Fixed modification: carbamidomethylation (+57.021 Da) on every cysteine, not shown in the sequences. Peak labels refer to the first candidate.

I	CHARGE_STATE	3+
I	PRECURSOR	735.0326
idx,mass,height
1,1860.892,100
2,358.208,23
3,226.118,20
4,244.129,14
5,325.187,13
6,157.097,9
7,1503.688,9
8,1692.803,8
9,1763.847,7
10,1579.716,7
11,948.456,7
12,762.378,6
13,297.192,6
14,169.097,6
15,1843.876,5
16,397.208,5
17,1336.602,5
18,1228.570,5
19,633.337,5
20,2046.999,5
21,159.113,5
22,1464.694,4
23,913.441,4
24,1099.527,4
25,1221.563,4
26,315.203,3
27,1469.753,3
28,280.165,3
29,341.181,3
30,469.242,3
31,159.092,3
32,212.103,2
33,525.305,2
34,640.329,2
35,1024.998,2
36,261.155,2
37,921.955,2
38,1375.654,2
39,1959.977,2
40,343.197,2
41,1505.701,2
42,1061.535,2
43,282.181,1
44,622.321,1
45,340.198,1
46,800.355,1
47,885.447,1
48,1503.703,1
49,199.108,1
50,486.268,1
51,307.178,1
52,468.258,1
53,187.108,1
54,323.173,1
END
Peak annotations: 261.155 y2 +NK, 358.208 y3 +P, 486.268 y4 +Q, 633.337 y5 +F, 762.378 y6 +E, 948.456 y7 +W, 1061.535 y8 +L, 1221.563 y9 +C, 1336.602 y10 +D, 1464.694 y11 +K, 1579.716 y12 +D, 1692.803 y13 +L, 1763.847 y14 +A, 1860.892 y15 +P, 1959.977 y16 +V, 2046.999 y17 +S, 157.097 b2 +GV, 244.129 b3 +S, 343.197 b4 +V, 340.198 y3-H2O, 341.181 y3-NH3, 468.258 y4-H2O, 469.242 y4-NH3, 1843.876 y15-NH3, 226.118 b3-H2O, 325.187 b4-H2O, 315.203 a4, 159.113 VS-CO internal, 169.097 PA internal, 187.108 VS internal, 212.103 PN internal, 282.181 PAL internal, 397.208 PALD internal, 525.305 PALDK internal, 640.329 PALDKD internal, 159.092 imm. W
Assignment: GVSVPALDKDCLWEFQPNK, probability 0.99
PTMs: only the fixed ones
Intensity explained: 85%
Bond coverage: 16 of 18
Observed mass: 2202.076 Da

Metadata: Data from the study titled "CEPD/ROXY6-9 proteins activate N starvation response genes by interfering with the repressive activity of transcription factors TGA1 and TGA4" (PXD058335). Organism(s): Arabidopsis thaliana. Conditions of this sample: strain: Col-0; material: root; treatment: biotin 150 µM, 1 h; extract: streptavidin pull-down of biotinylated proteins. Digestion: trypsin. MS instrument: Q Exactive HF. Peaks come from MaxQuant's processed lists, in which most multiply charged fragments are given as 1+.